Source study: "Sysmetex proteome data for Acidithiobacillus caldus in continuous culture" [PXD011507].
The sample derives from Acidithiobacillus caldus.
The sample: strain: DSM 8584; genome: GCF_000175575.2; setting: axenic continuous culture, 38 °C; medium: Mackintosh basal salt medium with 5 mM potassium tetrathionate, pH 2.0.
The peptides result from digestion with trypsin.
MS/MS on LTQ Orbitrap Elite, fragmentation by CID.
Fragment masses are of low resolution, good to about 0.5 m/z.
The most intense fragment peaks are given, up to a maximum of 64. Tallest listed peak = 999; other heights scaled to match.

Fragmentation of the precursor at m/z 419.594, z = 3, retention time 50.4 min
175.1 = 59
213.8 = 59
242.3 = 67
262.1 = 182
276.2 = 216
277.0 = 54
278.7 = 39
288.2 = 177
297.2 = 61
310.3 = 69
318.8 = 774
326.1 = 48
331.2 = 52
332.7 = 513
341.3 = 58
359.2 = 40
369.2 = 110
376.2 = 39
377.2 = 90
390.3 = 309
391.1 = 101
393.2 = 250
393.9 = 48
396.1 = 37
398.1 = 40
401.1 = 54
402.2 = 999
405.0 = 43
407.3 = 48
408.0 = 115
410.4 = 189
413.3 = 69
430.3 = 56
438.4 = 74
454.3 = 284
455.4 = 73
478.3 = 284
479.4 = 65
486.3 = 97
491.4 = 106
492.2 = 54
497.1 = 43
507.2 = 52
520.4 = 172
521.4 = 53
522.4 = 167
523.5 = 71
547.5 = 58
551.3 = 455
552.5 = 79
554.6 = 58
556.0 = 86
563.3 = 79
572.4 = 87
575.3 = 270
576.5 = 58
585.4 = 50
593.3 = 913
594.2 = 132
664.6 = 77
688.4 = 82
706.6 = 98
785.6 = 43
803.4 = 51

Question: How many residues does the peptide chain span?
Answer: Its length is 11 residues.

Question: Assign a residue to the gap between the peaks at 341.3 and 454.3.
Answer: That is a gap of 113.0, so it matches leucine or isoleucine (L/I) (residue mass 113.1).

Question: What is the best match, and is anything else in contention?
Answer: IKVIPLDTMVK
ID confidence: 99%
Alternative assignments: -

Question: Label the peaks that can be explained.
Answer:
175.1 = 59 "n/a"
213.8 = 59 "n/a"
242.3 = 67 "b2"
262.1 = 182 "n/a"
276.2 = 216 "b5^2"
277.0 = 54 "n/a"
278.7 = 39 "n/a"
288.2 = 177 "y5-H2O^2"
297.2 = 61 "y5^2"
310.3 = 69 "n/a"
318.8 = 774 "n/a"
326.1 = 48 "n/a"
331.2 = 52 "n/a"
332.7 = 513 "b6^2"
341.3 = 58 "b3"
359.2 = 40 "y3-H2O"
369.2 = 110 "n/a"
376.2 = 39 "n/a"
377.2 = 90 "y3"
390.3 = 309 "b7^2"
391.1 = 101 "n/a"
393.2 = 250 "y7-H2O^2"
393.9 = 48 "n/a"
396.1 = 37 "n/a"
398.1 = 40 "n/a"
401.1 = 54 "n/a"
402.2 = 999 "y7^2"
405.0 = 43 "n/a"
407.3 = 48 "n/a"
408.0 = 115 "n/a"
410.4 = 189 "n/a"
413.3 = 69 "n/a"
430.3 = 56 "n/a"
438.4 = 74 "n/a"
454.3 = 284 "b4"
455.4 = 73 "b4 isotope"
478.3 = 284 "y4"
479.4 = 65 "y4 isotope"
486.3 = 97 "n/a"
491.4 = 106 "n/a"
492.2 = 54 "n/a"
497.1 = 43 "n/a"
507.2 = 52 "n/a"
520.4 = 172 "n/a"
521.4 = 53 "n/a"
522.4 = 167 "n/a"
523.5 = 71 "n/a"
547.5 = 58 "n/a"
551.3 = 455 "b5"
552.5 = 79 "b5 isotope"
554.6 = 58 "n/a"
556.0 = 86 "b10^2"
563.3 = 79 "n/a"
572.4 = 87 "y10^2"
575.3 = 270 "y5-H2O"
576.5 = 58 "n/a"
585.4 = 50 "n/a"
593.3 = 913 "y5"
594.2 = 132 "y5 isotope"
664.6 = 77 "b6"
688.4 = 82 "y6-H2O"
706.6 = 98 "n/a"
785.6 = 43 "n/a"
803.4 = 51 "y7"